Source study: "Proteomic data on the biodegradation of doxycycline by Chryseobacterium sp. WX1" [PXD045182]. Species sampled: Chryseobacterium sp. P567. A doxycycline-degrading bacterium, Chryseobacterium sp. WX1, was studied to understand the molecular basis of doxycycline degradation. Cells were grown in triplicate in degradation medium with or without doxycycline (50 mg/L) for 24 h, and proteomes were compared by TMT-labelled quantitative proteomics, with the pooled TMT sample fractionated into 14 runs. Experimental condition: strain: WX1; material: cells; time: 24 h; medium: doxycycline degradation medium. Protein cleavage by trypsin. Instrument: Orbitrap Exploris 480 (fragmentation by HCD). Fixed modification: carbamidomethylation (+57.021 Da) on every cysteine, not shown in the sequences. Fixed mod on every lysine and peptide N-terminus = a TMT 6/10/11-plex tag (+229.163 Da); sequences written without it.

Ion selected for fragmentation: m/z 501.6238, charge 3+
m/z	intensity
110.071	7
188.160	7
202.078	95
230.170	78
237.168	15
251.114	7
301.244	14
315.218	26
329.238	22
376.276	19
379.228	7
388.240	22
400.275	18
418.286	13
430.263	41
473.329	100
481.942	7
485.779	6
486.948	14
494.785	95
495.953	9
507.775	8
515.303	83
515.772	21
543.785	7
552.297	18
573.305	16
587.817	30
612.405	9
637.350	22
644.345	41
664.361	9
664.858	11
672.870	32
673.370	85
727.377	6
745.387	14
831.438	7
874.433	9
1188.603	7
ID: VAN(+0.98)ETERPK 99%
Monoisotopic mass: 1501.8506 Da; Error: -0.7 ppm; Residues the ladder does not order: none
Assigned peaks: 230.170 tag ion; 237.168 y2++; 301.244 a1; 315.218 y3++; 329.238 b1; 376.276 y1; 400.275 b2; 430.263 y5++; 473.329 y2; 485.779 y6-H2O++; 494.785 y6++; 495.953 parent-NH3+++; 515.303 b3; 515.772 b7++; 543.785 y7-NH3++; 552.297 y7++; 587.817 y8++; 612.405 y3-NH3; 644.345 b4; 727.377 b5-H2O; 745.387 b5; 874.433 b6